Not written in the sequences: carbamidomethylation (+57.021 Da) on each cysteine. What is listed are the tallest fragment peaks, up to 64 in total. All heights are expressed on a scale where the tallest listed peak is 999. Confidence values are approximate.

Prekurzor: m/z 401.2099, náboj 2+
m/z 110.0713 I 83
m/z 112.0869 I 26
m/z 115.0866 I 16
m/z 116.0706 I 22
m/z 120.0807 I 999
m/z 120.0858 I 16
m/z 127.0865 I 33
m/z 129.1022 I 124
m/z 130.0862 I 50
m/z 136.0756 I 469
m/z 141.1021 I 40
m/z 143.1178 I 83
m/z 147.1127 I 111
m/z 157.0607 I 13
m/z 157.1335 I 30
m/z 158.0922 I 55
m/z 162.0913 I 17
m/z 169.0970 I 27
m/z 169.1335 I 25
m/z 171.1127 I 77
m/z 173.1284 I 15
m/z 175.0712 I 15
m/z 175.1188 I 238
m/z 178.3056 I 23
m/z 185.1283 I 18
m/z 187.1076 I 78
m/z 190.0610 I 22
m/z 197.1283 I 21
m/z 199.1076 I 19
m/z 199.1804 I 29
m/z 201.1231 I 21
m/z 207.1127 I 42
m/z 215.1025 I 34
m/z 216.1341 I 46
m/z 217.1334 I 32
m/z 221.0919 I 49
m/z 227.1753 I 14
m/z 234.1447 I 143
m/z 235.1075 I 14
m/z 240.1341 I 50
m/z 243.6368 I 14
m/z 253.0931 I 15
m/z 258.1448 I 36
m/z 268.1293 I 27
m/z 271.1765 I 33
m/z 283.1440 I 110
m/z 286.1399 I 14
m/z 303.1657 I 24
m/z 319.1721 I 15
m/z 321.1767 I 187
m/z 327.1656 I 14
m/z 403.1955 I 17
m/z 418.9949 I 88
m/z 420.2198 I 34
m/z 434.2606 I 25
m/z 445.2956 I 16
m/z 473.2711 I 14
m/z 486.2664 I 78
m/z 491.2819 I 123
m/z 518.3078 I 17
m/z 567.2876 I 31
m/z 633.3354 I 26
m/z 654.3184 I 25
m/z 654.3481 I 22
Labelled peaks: 147.1127 y1, 234.1447 y2, 321.1767 y3, 434.2606 y4, 491.2819 y5, 654.3481 y6, 129.1022 y1-18, 130.0862 y1-17, 216.1341 y2-18, 303.1657 y3-18, 473.2711 y5-18, 283.1440 a2, 143.1178 int(GL-28), 157.0607 int(SS-18), 171.1127 int(GL), 173.1284 int(LS-28), 175.0712 int(SS), 201.1231 int(LS), 221.0919 int(YG), 240.1341 int(GLS-18), 258.1448 int(GLS), 120.0807 imm(F), 136.0756 imm(Y)
Best candidate: FYGLSSK
Confidence: firm
Modified residues: none
Molecular formula: C38H56N8O11
Neutral mass: 800.405 Da
Order taken from the database: none

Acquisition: The sample was taken from Scylla paramamosain. Proteins were subjected to digestion with trypsin. The instrument in this experiment was Orbitrap Fusion Lumos; ions were fragmented by HCD.